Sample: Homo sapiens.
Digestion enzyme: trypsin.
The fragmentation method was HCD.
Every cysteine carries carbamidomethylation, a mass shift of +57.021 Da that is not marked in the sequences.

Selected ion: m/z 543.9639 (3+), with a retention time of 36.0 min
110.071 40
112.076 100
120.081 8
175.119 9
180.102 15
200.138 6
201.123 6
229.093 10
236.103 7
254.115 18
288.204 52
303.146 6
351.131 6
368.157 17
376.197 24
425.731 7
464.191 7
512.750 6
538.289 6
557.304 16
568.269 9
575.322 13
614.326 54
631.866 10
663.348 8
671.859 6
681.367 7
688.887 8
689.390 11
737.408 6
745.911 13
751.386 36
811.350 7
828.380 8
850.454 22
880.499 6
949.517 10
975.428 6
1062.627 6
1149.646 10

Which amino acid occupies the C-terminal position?
R, arginine.

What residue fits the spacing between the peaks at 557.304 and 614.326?
The distance between the peaks is 57.022, which fits the residue mass of glycine (G), 57.021.

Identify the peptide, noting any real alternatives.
{"(ac)-PNNLSLVVHGPGDLR": "secure"}

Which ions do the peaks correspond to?
112.076 a1+, 614.326 y6+, 288.204 y2+, 110.071 immonium H, 751.386 y7+, 376.197 y7++, 850.454 y8+, 254.115 b2+, 368.157 b3+, 557.304 y5+, 745.911 y14++, 575.322 y11++, 689.390 y13++ isotope, 949.517 y9+, 229.093 int(NN), 631.866 y12++, 1149.646 y11+, 568.269 b5+, 175.119 y1+, 663.348 b6-H2O+, 688.887 y13++, 236.103 b2-H2O+, 425.731 y8++, 351.131 b3-NH3+, 201.123 int(LS), 538.289 precursor-NH3+++